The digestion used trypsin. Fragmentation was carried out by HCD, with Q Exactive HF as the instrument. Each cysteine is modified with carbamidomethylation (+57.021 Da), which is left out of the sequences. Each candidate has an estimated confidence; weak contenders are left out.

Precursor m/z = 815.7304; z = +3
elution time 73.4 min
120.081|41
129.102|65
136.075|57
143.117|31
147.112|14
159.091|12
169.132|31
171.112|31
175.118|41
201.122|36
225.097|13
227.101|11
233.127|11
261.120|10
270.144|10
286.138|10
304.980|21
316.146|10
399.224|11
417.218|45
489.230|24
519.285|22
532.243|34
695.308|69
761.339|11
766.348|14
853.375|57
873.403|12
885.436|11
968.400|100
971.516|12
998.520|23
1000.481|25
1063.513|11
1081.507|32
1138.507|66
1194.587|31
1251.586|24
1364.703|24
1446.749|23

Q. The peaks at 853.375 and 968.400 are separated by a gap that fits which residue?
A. The separation is 115.025, consistent with aspartate (D) at residue mass 115.027.

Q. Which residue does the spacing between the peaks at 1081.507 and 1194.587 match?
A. A gap of 113.080 fits leucine or isoleucine (L/I), residue mass 113.084.

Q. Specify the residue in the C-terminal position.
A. Arginine, symbol R.

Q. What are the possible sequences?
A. KYPYVEVN(+0.98)SILGIDSAYDQNR
Confidence: good, 85%

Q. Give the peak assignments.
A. 136.075 = immonium Y, 143.117 = internal LG-CO, 171.112 = internal LG, 175.118 = y1, 201.122 = internal SI, 233.127 = internal YP-CO, 261.120 = internal YP, 286.138 = internal GID, 316.146 = internal N(+0.98)SI, 399.224 = internal LGID, 417.218 = y3, 489.230 = b8-NH3++, 532.243 = y4, 695.308 = y5, 766.348 = y6, 853.375 = y7, 968.400 = y8, 1063.513 = b9-H2O, 1081.507 = b9, 1138.507 = y10, 1194.587 = b10, 1251.586 = y11, 1364.703 = b12

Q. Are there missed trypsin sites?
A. 1 in total, after K1.

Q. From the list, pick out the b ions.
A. b9, b10 and b12.